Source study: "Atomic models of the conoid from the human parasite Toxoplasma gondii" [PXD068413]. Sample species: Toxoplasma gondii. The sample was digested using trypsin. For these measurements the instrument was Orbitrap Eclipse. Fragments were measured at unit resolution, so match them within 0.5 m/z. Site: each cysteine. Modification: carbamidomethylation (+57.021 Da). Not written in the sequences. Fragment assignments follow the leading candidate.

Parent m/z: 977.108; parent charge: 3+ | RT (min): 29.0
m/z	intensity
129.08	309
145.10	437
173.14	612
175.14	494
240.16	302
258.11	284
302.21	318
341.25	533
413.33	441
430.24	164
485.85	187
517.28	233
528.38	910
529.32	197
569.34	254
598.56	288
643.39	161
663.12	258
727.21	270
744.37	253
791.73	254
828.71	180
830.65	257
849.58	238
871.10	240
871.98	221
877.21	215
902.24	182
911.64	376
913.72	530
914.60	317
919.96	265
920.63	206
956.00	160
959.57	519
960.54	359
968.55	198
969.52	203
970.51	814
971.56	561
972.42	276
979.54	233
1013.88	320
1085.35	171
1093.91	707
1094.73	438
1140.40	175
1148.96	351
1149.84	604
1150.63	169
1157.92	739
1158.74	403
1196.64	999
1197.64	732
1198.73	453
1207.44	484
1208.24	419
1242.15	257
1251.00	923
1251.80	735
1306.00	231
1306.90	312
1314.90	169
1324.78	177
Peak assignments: y1 at 175.14 | y3 at 413.33 | y4 at 528.38 | y5 at 643.39 | y6 at 744.37 | y8 at 970.51 | y8 2+ at 485.85 | y10 at 1196.64 | y11 at 1324.78 | y11 2+ at 663.12 | y12 2+ at 727.21 | y13 2+ at 791.73 | y15 2+ at 913.72 | y17 2+ at 1013.88 | y19 2+ at 1157.92 | y20 2+ at 1207.44 | y21 2+ at 1251.00 | y22 2+ at 1314.90 | y22 3+ at 877.21 | y23 3+ at 919.96 | b2 at 173.14 | b3 at 302.21 | b4 at 430.24 | b5 at 517.28 | a2 at 145.10 | y18 2+ or b19 2+ at 1093.91 | y4 isotope at 529.32 | y8 isotope at 971.56 | y10 isotope at 1197.64
Rank 1: TAEQSVQCSLEDEKKPEPETN[Deamidated]DTHR
Estimated confidence: very strong
Next best: none close
Modified residues: deamidation on N21
Molecular formula: C118H189N35O50S
Calculated monoisotopic mass: 2928.3043 Da
Protein's organism: Toxoplasma gondii
Measured neutral mass: 2928.302 Da